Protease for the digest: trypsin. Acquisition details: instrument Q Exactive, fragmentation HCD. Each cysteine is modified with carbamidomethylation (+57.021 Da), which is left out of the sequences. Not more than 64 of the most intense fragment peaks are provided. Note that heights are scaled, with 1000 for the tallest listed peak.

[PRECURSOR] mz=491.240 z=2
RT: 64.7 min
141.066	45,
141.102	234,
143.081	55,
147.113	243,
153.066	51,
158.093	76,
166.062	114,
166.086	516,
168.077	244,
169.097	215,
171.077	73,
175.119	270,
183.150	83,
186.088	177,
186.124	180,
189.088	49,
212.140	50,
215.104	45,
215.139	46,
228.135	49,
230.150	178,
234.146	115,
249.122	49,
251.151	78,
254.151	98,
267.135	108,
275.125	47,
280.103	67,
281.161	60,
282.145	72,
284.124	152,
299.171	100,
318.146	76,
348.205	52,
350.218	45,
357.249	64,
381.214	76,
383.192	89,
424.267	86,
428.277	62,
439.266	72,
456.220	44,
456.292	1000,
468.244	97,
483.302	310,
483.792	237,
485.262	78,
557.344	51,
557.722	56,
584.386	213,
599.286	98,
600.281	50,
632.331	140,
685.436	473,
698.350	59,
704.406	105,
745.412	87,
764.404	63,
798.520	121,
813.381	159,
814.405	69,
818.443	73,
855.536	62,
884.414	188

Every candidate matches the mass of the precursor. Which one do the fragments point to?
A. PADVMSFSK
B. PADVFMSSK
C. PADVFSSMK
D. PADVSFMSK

PADVMSFSK, option A. Ion types: b and y; matched: 11 for A, 9 for B, 8 for C and 9 for D.

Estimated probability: 99%
Matched peaks: y(1) 147.11, a(2) 141.10, b(2) 169.10, y(8) 884.41, y(7) 813.38, b(3) 284.12, y(2) 234.15, y(5) 599.29, y(4) 468.24, b(4) 383.19, y(3) 381.21, int. VMS 318.15, y(6) 698.35